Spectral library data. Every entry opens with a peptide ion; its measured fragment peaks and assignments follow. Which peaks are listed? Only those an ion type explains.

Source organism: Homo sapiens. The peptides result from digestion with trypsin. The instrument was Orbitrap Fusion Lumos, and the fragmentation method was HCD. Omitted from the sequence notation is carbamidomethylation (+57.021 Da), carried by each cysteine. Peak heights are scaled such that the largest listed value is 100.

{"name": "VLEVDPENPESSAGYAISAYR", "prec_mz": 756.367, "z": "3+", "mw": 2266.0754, "masses": [136.075, 175.119, 185.127, 185.165, 199.109, 201.124, 212.105, 213.159, 227.102, 292.131, 341.146, 342.202, 344.145, 409.222, 441.272, 456.175, 457.230, 496.253, 556.299, 609.337, 680.373, 686.331, 782.399, 843.440, 856.409, 896.442, 900.460, 971.491, 1058.533, 1145.559, 1371.674], "heights": [66, 14, 6, 31, 8, 12, 8, 33, 15, 8, 23, 28, 9, 9, 6, 13, 9, 30, 17, 39, 42, 16, 8, 23, 13, 39, 100, 28, 24, 45, 21], "annotation": ["imm. Y", "y1", "int AI", "a2", "int PE-28", "int IS", "int NP", "b2", "int PE", "int AGY", "int PEN", "b3", "int EVD", "y3", "b4", "int DPEN", "int LEVD", "y4", "b5", "y5", "y6", "y13^2+", "b7", "y7", "y16^2+", "b8", "y8", "y9", "y10", "y11", "y13"]}
Certainty: near certain

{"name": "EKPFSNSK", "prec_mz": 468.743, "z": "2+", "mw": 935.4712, "masses": [129.102, 147.113, 240.135, 258.145, 340.175, 348.188, 435.220, 459.740, 582.290, 661.331, 679.342], "heights": [100, 8, 41, 21, 15, 5, 16, 11, 11, 8, 92], "annotation": ["y1-18", "y1", "b2-18", "b2", "y6^2+", "y3", "y4", "parent-18^2+", "y5", "y6-18", "y6"]}
Certainty: near certain

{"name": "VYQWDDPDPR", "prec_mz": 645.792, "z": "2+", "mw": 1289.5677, "masses": [136.076, 159.092, 175.119, 235.145, 255.147, 263.140, 272.173, 292.130, 391.200, 484.254, 599.283, 714.309, 900.388, 1010.439, 1011.426, 1028.448, 1191.507], "heights": [35, 4, 6, 23, 3, 8, 100, 9, 8, 19, 7, 8, 23, 2, 5, 12, 2], "annotation": ["imm. Y", "imm. W", "y1", "a2", "y2-17", "b2", "y2", "int YQ", "b3", "y4", "y5", "y6", "y7", "y8-18", "y8-17", "y8", "y9"]}
Certainty: near certain

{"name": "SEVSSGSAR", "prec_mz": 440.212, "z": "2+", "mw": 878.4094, "masses": [158.093, 175.120, 189.088, 217.083, 316.155, 390.214, 431.217, 477.246, 546.264, 564.279, 645.336, 663.349], "heights": [8, 38, 52, 81, 6, 13, 7, 27, 8, 100, 6, 75], "annotation": ["y1-17", "y1", "a2", "b2", "b3", "y4", "parent-18^2+", "y5", "y6-18", "y6", "y7-18", "y7"]}
Certainty: near certain